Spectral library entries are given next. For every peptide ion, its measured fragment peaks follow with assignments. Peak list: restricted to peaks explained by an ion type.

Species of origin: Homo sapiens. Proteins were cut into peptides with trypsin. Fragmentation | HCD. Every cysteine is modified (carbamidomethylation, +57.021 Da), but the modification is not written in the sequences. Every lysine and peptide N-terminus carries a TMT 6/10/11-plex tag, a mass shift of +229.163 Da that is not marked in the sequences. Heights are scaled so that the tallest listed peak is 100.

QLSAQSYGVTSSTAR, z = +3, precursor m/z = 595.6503
[112.087] 8.48 immonium R-NH3
[136.076] 100.00 immonium Y
[158.092] 17.06 y_1-NH3+
[159.076] 4.60 SA internal
[175.119] 76.12 y_1+
[198.087] 9.57 QS-H2O internal
[200.103] 6.78 AQ internal
[201.123] 4.47 LS internal
[216.098] 5.32 QS internal
[223.108] 19.51 SY-CO internal
[229.129] 6.06 y_2-NH3+
[230.170] 58.91 cleaved tag
[246.156] 5.60 y_2+
[251.103] 6.56 SY internal
[258.145] 5.29 GVT internal
[308.124] 5.66 SYG internal
[330.234] 6.22 a_1+
[347.204] 5.07 y_3+
[358.229] 37.63 b_1+
[434.236] 16.65 y_4+
[443.317] 4.96 a_2+
[471.313] 34.47 b_2+
[521.268] 27.88 y_5+
[540.334] 27.47 b_3-H2O+
[558.345] 57.33 b_3+
[601.389] 10.84 a_4+
[604.308] 5.39 y_6-H2O+
[611.372] 11.04 b_4-H2O+
[622.316] 72.61 y_6+
[629.381] 50.41 b_4+
[714.364] 4.60 y_14++
[721.384] 16.87 y_7+
[729.444] 9.44 a_5+
[757.441] 44.65 b_5+
[760.392] 5.48 y_8-H2O+
[778.405] 76.48 y_8+
[816.481] 8.97 a_6+
[826.462] 27.01 b_6-H2O+
[827.451] 4.71 b_6-NH3+
[844.473] 29.12 b_6+
[941.468] 16.89 y_9+
[1028.500] 17.77 y_10+
[1064.555] 12.35 b_8+
Posterior probability: 99%

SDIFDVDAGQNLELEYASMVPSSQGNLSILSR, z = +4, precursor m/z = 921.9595
[120.081] 52.30 immonium F
[136.076] 100.00 immonium Y
[175.119] 24.59 y_1+
[230.171] 24.68 cleaved tag
[244.093] 9.08 DAG internal
[262.153] 7.15 y_2+
[357.177] 14.73 NLE internal
[375.235] 11.60 y_3+
[400.183] 7.65 PSSQ internal
[432.230] 21.44 b_2+
[545.317] 44.31 b_3+
[575.351] 6.72 y_5+
[629.843] 7.96 y_12++
[692.383] 17.14 b_4+
[779.902] 6.98 y_15-NH3++
[807.410] 81.65 b_5+
[859.502] 15.07 y_8+
[906.480] 12.71 b_6+
[987.560] 7.87 y_9+
[1021.501] 30.21 b_7+
[1092.545] 14.60 b_8+
[1093.544] 17.85 b_8+ isotope
[1149.563] 13.89 b_9+
[1161.627] 12.23 y_11+
[1258.678] 59.93 y_12+
[1259.679] 79.83 y_12+ isotope
Posterior probability: 99%

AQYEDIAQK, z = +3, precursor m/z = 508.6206
[101.071] 3.60 immonium Q
[102.055] 16.05 immonium E
[136.076] 58.50 immonium Y
[188.640] 1.19 y_1++
[200.103] 2.43 AQ internal
[201.123] 12.34 DI-CO internal
[227.066] 7.70 ED-H2O internal
[229.118] 2.27 DI internal
[230.170] 83.21 cleaved tag
[244.157] 1.68 y_2-NH3++
[245.077] 4.29 ED internal
[265.118] 3.69 YE-CO internal
[273.212] 20.18 a_1+
[293.113] 4.27 YE internal
[301.207] 52.24 b_1+
[359.249] 2.26 y_1-NH3+
[376.276] 77.96 y_1+
[390.129] 1.25 YED-H2O internal
[401.271] 20.75 a_2+
[408.141] 2.28 YED internal
[412.238] 1.65 b_2-NH3+
[429.266] 100.00 b_2+
[486.324] 5.82 y_2-H2O+
[487.308] 27.11 y_2-NH3+
[504.334] 46.19 y_2+
[557.359] 1.43 y_3-H2O+
[558.344] 2.99 y_3-NH3+
[564.334] 20.11 a_3+
[575.303] 4.62 b_3-NH3+
[575.371] 35.93 y_3+
[592.329] 30.26 b_3+
[688.460] 1.80 y_4+
[693.374] 7.68 a_4+
[704.345] 1.67 b_4-NH3+
[721.372] 18.73 b_4+
[818.384] 2.59 b_5-H2O+
[819.369] 2.25 b_5-NH3+
[836.399] 76.75 b_5+
Posterior probability: 99%